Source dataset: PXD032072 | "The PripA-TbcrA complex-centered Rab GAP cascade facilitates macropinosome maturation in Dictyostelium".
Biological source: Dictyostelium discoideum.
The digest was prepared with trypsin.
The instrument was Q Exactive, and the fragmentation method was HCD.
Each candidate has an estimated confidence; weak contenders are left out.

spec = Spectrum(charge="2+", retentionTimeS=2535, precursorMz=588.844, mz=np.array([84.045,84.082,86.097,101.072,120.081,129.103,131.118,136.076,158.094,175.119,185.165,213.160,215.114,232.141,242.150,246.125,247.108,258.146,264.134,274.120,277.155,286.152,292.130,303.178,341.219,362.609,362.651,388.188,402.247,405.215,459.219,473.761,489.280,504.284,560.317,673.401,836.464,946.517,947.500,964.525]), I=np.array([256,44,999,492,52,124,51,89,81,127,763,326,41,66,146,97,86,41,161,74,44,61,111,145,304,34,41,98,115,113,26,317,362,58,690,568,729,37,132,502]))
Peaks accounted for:
175.119  y1
232.141  y2
303.178  y3
402.247  y4
489.280  y5
560.317  y6
673.401  y7
836.464  y8
964.525  y9
213.160  b2
341.219  b3
504.284  b4
158.094  y1-NH3
215.114  y2-NH3
286.152  y3-NH3
946.517  y9-H2O
947.500  y9-NH3
473.761  y9-H2O²⁺
185.165  a2
242.150  int(IQ)
258.146  int(ASV)
264.134  int(QY-CO)
277.155  int(YL)
292.130  int(QY)
405.215  int(IQY)
84.045  Q-NH3 immonium
86.097  L/I immonium
101.072  Q immonium
136.076  Y immonium
Candidate: VIQYLASVAGR
How sure: very high, 99%
Monoisotopic mass: 1175.6663 Da
Share of listed intensity explained: 92%
Bonds covered: 9 of 10
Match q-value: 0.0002
Protein match: Myosin-2 heavy chain (mhcA, P08799)
Protein positions: 192-202
Protein's organism: Dictyostelium discoideum